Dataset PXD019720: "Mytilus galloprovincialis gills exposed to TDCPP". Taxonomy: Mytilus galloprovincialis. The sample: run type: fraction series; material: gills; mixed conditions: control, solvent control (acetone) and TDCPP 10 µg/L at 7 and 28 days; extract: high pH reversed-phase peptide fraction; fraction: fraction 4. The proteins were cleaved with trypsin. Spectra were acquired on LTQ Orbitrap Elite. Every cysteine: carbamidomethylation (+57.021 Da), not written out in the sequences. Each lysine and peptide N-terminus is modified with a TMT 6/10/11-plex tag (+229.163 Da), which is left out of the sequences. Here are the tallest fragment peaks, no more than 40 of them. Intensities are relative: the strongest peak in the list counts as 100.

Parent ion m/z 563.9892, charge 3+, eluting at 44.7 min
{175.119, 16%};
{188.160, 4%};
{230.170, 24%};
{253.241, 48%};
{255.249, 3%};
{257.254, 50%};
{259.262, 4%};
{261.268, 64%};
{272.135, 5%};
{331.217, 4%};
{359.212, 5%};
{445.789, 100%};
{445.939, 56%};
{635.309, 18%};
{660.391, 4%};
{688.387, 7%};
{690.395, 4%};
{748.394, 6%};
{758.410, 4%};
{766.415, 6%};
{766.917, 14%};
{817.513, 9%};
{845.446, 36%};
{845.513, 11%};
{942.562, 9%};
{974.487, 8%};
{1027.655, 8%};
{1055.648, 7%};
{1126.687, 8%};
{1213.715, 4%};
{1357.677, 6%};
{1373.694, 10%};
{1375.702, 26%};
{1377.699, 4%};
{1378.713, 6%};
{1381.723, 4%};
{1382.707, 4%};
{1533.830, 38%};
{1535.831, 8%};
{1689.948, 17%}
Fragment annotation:
y1 175.119
cleaved tag 230.170
y2-17 272.135
a1 331.217
b1 359.212
y6 635.309
y7 748.394
a3 817.513
y8 845.446
b3 845.513
b4 942.562
y9 974.487
a5 1027.655
b5 1055.648
b6 1126.687
b7 1213.715
p 1689.948
Suggested sequence: EKEPIASSTNR
Probability correct: 99%
Mods: only the fixed ones
Molecular formula: C66[13C]8H126N18[15N]2O24
Monoisotopic mass: 1688.9463 Da
Error: -0.3 ppm
Backbone bonds with an ion: 8 of 10
Source protein: Spectrin alpha (MGAL_10B045158, A0A8B6D810)
Position in protein: 811-821
Protein's organism: Mytilus galloprovincialis
Neutral mass: 1688.946 Da
Order not shown by the fragments: S8-N10